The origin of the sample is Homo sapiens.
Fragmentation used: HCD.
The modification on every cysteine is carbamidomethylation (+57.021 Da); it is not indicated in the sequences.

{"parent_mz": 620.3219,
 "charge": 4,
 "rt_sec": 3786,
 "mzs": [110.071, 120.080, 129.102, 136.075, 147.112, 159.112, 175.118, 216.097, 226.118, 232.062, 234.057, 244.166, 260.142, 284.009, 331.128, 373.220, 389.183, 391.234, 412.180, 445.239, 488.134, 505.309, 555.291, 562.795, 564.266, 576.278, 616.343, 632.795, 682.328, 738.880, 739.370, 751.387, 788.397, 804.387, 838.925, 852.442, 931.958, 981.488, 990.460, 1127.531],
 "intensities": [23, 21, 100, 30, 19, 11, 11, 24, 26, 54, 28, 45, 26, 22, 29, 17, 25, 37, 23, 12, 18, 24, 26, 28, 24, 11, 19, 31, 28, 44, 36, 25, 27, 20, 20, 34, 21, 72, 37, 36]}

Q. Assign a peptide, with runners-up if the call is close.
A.
1) KVYPQADTVIVHHWDIMSNPK (99%)

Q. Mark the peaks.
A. immonium H 110.071, y1-H2O 129.102, immonium Y 136.075, y1 147.112, internal PQ 226.118, y2 244.166, b3-H2O 373.220, internal YPQ 389.183, b3 391.234, internal PQAD 412.180, y4 445.239, y9++ 564.266, y5 576.278, b5 616.343, y10++ 632.795, y11++ 682.328, y12++ 738.880, y13++ 788.397, y7 804.387, y14++ 838.925, y16++ 931.958, y8 990.460, y9 1127.531

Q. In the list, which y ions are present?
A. y1, y2, y4, y5, y7, y8, y9, y10, y11, y12, y13, y14 and y16.

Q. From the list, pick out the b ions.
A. b3 and b5.